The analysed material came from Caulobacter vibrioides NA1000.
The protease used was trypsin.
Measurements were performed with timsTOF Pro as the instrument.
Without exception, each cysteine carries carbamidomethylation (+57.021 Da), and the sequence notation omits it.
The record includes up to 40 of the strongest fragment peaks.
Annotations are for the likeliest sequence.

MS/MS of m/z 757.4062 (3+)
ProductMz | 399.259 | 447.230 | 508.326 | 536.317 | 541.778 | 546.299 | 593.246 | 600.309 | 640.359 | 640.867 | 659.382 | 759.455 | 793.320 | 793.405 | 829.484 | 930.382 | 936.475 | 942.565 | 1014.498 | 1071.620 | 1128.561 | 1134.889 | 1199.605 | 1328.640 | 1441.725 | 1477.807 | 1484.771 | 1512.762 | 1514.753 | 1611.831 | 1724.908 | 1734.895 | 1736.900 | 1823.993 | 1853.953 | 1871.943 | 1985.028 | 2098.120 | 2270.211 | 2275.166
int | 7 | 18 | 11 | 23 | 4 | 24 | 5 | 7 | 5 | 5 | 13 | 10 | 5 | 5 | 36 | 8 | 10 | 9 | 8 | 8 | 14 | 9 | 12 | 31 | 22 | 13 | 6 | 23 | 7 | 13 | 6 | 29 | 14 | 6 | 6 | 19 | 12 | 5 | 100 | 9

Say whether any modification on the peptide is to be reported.
Modifications to report: none.

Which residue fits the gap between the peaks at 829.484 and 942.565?
It works out to 113.081, which fits leucine or isoleucine (L/I) (residue mass 113.084).

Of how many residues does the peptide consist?
It contains 21 residues.

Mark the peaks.
399.259: b4, 447.230: y4, 508.326: a5, 536.317: b5, 546.299: y5, 593.246: int(PCPTH), 600.309: b11(2+), 640.359: y12(2+), 640.867: y12(2+) M+1, 659.382: y6, 793.405: b7, 829.484: y8, 936.475: y17(2+), 942.565: y9, 1071.620: y10, 1128.561: b10, 1199.605: b11, 1328.640: b12, 1441.725: b13, 1477.807: y14, 1484.771: a14, 1512.762: b14, 1611.831: b15, 1724.908: b16, 1734.895: y16, 1823.993: b17, 1853.953: y17-H2O, 1871.943: y17, 1985.028: y18, 2098.120: y19, 2270.211: precursor

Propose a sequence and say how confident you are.
1. TAIIHPCPTHAELAVLVGSQR: 0.99

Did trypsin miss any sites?
None were missed.